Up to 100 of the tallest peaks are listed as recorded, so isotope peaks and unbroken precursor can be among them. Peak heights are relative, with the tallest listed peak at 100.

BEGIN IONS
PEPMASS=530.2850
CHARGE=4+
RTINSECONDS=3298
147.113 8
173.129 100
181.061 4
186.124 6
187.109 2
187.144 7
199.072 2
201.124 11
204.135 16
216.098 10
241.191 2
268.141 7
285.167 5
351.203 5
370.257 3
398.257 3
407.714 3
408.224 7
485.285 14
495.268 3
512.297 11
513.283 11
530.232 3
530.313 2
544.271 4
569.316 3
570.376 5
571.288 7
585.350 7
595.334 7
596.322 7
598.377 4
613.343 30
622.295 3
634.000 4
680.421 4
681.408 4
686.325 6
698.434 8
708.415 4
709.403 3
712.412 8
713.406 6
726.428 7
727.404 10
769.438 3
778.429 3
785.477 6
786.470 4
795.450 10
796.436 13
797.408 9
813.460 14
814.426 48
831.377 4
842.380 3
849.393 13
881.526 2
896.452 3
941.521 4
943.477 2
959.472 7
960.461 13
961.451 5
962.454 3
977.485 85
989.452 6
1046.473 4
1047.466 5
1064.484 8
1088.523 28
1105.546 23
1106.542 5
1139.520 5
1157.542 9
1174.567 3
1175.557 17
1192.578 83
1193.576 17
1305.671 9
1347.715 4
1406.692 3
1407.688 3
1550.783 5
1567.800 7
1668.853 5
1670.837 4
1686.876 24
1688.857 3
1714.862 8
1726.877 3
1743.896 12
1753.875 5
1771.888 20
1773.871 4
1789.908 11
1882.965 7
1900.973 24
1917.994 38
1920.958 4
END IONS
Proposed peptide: SLQRLNTLSQYSRYGFGK, probability 99%
Modifications: none | Calculated mass: 2117.1018 Da | Matched intensity: 62% | Bond coverage: 13 of 17 | From protein: Ameloblastin (AMBN, Q9NP70) | Protein positions: 52-69 | Organism: Homo sapiens | Neutral mass: 2117.111 Da
Interpreted peaks:
y1	147.113
y2	204.135
y3	351.203
y4	408.224
y5	571.288
y7	814.426
y7^2+	407.714
y8	977.485
y9	1105.546
y10	1192.578
y11	1305.671
y16	1917.994
b2	201.124
b4	485.285
b6	712.412
b7	813.460
y2-H2O	186.124
y2-NH3	187.109
y8-H2O	959.472
y8-NH3	960.461
y9-NH3	1088.523
y9-H2O^2+	544.271
y10-H2O	1174.567
y10-NH3	1175.557
y16-NH3	1900.973
b7-H2O	795.450
b7-NH3	796.436
a2	173.129
internal-NT	216.098
internal-QR	285.167
internal-QRLN	512.297
y9 isotope	1106.542
y10 isotope	1193.576

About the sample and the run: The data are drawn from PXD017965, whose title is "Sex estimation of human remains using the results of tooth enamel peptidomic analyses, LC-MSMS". Origin (species): Homo sapiens. Conditions of this sample: material: tooth enamel (archaeological remains). The samples were not digested with a protease. Analysis was carried out on Q Exactive.